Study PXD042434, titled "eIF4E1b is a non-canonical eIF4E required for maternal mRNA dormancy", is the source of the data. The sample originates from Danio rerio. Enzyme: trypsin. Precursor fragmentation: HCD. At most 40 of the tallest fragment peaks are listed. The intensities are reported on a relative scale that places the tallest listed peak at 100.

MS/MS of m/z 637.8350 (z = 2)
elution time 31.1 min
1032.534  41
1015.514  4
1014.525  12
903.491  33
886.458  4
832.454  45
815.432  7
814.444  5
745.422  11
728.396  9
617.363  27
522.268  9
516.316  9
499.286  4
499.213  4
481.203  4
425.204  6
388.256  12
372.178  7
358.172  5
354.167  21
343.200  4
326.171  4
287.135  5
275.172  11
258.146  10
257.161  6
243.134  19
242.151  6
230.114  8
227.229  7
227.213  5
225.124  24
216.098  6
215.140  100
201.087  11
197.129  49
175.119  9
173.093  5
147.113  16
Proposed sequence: EIEASQTQLQK
Certainty: high, 99%
Modifications: none
Calculated mass: 1273.6514 Da
Precursor error: +3.2 ppm
Protein: Plectin (pleca, A0A8M9P1W1)
Residues: 1337-1347
Precursor neutral mass: 1273.655 Da
Order not fixed by the main ion series: E1-I2
Peaks accounted for: 147.113 [y1 +K] | 275.172 [y2 +Q] | 388.256 [y3 +L] | 516.316 [y4 +Q] | 617.363 [y5 +T] | 745.422 [y6 +Q] | 832.454 [y7 +S] | 903.491 [y8 +A] | 1032.534 [y9 +E] | 243.134 [b2 +EI] | 372.178 [b3 +E] | 257.161 [y2-H2O] | 258.146 [y2-NH3] | 499.286 [y4-NH3] | 728.396 [y6-NH3] | 814.444 [y7-H2O] | 815.432 [y7-NH3] | 886.458 [y8-NH3] | 1014.525 [y9-H2O] | 1015.514 [y9-NH3] | 225.124 [b2-H2O] | 354.167 [b3-H2O] | 425.204 [b4-H2O] | 215.140 [a2] | 173.093 [internal EA-CO] | 201.087 [internal EA] | 216.098 [internal SQ] | 230.114 [internal QT] | 242.151 [internal QL] | 287.135 [internal ASQ] | 343.200 [internal TQL] | 358.172 [internal QTQ]